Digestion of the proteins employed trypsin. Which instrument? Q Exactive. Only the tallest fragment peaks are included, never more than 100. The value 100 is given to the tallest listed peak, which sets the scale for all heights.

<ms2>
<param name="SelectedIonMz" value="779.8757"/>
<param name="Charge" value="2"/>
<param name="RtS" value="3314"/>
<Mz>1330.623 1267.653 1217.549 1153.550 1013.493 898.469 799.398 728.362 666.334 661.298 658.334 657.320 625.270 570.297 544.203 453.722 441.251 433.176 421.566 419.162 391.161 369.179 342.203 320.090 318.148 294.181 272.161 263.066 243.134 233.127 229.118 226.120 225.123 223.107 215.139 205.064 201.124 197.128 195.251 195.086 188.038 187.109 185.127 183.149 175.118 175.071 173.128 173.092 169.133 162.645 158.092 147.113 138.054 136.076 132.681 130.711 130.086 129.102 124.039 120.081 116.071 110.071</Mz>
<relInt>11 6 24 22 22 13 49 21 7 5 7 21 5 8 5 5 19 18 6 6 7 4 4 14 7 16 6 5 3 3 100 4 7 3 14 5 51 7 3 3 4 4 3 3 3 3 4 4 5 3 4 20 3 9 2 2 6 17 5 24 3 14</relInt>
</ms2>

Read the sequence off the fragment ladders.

The precursor sits at m/z 779.8757 with charge 2+, so the neutral mass is 1557.737 Da.

y ions, from the C-terminus, starting at water plus a proton (19.018):
y1 147.113: +128.095 = K
y2 294.181: +147.068 = F
y3 441.251: +147.070 = F
y4 570.297: +129.046 = E
y5 657.320: +87.023 = S
y6 728.362: +71.042 = A
y7 799.398: +71.036 = A
y8 898.469: +99.071 = V
y9 1013.493: +115.024 = D
y11 1217.549: +204.056 = a gap, perhaps G + M(+15.99)
y12 1330.623: +113.074 = L/I
Intact peptide (MH+) less the final y ion: 228.12 = a gap, perhaps D + L/I, or E + V

b ions in order from the N-terminus, measured from a proton (1.007):
b2 229.118: +228.111 = a gap, perhaps D + L/I, or E + V, or M + P
b3 342.203: +113.085 = L/I

Partial sequence: [gap 228.111]L[gap 204.056]DVAASEFFK. Each L may be isoleucine.

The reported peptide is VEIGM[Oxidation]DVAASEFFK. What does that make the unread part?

228.111: VE, 228.111 by calculation
204.056: GM[Oxidation], 204.057 by calculation
Its calculated mass is 1557.738 Da, and the precursor gives 1557.737.

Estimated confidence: 99%
Marked peaks: [(147.113, "y1"), (294.181, "y2"), (441.251, "y3"), (570.297, "y4"), (657.320, "y5"), (728.362, "y6"), (799.398, "y7"), (898.469, "y8"), (1013.493, "y9"), (1217.549, "y11"), (1330.623, "y12"), (229.118, "b2"), (342.203, "b3"), (129.102, "y1-18"), (130.086, "y1-17"), (1153.550, "y11-64"), (201.124, "a2"), (205.064, "internal-GM[Oxidation]"), (215.139, "internal-EI-28"), (225.123, "internal-EI-18"), (243.134, "internal-EI"), (318.148, "internal-IGM[Oxidation]"), (320.090, "internal-GM[Oxidation]D"), (419.162, "internal-GM[Oxidation]DV"), (433.176, "internal-IGM[Oxidation]D"), (120.081, "immonium F")]